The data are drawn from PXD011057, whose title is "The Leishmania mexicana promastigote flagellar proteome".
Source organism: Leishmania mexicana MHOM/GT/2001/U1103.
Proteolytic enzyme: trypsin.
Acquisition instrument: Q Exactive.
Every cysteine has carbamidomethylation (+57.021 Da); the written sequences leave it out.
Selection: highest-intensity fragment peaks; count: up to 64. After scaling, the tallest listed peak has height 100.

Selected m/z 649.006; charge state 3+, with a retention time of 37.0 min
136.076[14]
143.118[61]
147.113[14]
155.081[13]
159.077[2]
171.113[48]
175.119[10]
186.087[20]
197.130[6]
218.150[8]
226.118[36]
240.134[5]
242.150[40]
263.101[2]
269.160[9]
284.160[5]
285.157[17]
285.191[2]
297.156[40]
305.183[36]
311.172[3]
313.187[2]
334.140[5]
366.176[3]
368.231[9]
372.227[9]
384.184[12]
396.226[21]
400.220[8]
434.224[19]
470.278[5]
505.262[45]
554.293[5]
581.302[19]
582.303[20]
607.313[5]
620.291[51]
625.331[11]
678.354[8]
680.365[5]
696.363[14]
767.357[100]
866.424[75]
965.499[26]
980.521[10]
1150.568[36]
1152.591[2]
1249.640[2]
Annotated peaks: 143.118: a2, 147.113: y1, 155.081: internal PG, 159.077: internal AS, 171.113: b2, 186.087: internal GQ, 218.150: y2, 226.118: internal PGA, 242.150: b3, 263.101: internal FD, 285.157: internal VGQ, 285.191: a4, 297.156: internal PGAA, 305.183: y3, 313.187: b4, 334.140: internal FDA, 372.227: a5, 384.184: y7^2, 396.226: internal PGAAV, 400.220: b5, 434.224: y4, 505.262: y5, 554.293: b7, 607.313: b8-H2O, 620.291: y6, 625.331: b8, 678.354: b9-H2O, 696.363: b9, 767.357: y7, 866.424: y8, 965.499: y9, 980.521: b12, 1150.568: y11, 1249.640: y12
Suggested sequence: GLAASPGAAVGQVVFDAESAK
How sure: confident
Alternatives: none found
Modified residues: none
Elemental formula: C85H137N23O29
Calculated monoisotopic mass: 1943.9953 Da
Intensity explained: 88%
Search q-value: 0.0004
Protein match: Pyruvate, phosphate dikinase (LMXM_11_1000, E9ANP4)
Species: Leishmania mexicana
Measured neutral mass: 1943.996 Da